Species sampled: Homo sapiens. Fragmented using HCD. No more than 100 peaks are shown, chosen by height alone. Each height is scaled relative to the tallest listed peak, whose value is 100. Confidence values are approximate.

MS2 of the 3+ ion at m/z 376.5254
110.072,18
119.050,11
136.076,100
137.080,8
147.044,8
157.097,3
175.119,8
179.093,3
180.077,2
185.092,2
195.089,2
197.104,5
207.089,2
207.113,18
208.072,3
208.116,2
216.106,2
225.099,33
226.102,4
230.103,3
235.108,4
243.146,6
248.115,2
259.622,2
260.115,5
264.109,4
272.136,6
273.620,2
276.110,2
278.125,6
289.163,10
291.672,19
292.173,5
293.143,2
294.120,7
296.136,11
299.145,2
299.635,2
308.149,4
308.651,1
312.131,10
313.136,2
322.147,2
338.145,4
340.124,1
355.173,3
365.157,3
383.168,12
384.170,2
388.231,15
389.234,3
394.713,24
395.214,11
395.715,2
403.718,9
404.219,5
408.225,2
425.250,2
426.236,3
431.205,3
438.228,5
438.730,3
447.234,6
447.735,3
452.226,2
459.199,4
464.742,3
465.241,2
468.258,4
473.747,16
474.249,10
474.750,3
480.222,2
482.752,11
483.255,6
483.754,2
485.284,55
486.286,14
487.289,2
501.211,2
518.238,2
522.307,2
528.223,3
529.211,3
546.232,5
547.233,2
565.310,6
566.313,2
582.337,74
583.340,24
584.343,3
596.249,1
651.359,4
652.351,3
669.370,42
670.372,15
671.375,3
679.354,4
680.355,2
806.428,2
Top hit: YASHSPPVNR
Assignment confidence: firm, 99%
Elemental formula: C49H74N16O15
Calculated monoisotopic mass: 1126.5520 Da
Precursor error: +2.1 ppm
Share of listed intensity explained: 88%
Protein match: AMSH-like protease (STAMBPL1, Q96FJ0)
Location: 238-247
Organism: Homo sapiens
Precursor neutral mass: 1126.554 Da
Residues the ladder does not order: none
Identified fragments:
y1: 175.12
y2: 289.16
y3: 388.23
y4: 485.28
y4++: 243.15
y5: 582.34
y5++: 291.67
y6: 669.37
y7: 806.43
y7++: 403.72
y8++: 447.23
y9++: 482.75
b2: 235.11
b4: 459.20
b4++: 230.10
b5: 546.23
b5++: 273.62
b6++: 322.15
y2-NH3: 272.14
y4-NH3: 468.26
y5-NH3: 565.31
y6-H2O: 651.36
y7-H2O++: 394.71
y8-H2O++: 438.23
y9-H2O++: 473.75
b5-H2O: 528.22
a2: 207.11
a4: 431.21
a5: 518.24
internal SP-CO: 157.10
internal SP: 185.09
internal SH-CO: 197.10
internal SH-H2O: 207.09
internal SH: 225.10
internal ASH-H2O: 278.13
internal SHS-H2O: 294.12
internal ASH: 296.14
internal SHS: 312.13
internal ASHS: 383.17
internal PPVN: 408.23
imm(H): 110.07
imm(Y): 136.08
imm(Y) M+1: 137.08
a2 M+1: 208.12
internal SH M+1: 226.10
y5++ M+1: 292.17
internal SHS M+1: 313.14
internal ASHS M+1: 384.17
y3 M+1: 389.23
y7-H2O++ M+1: 395.21
y7-H2O++ M+2: 395.72
y7++ M+1: 404.22
y8-H2O++ M+1: 438.73
y8++ M+1: 447.74
y9-H2O++ M+1: 474.25
y9-H2O++ M+2: 474.75
y9++ M+1: 483.26
y9++ M+2: 483.75
y4 M+1: 486.29
y4 M+2: 487.29
b5 M+1: 547.23
y5-NH3 M+1: 566.31
y5 M+1: 583.34
y5 M+2: 584.34
y6 M+1: 670.37
y6 M+2: 671.38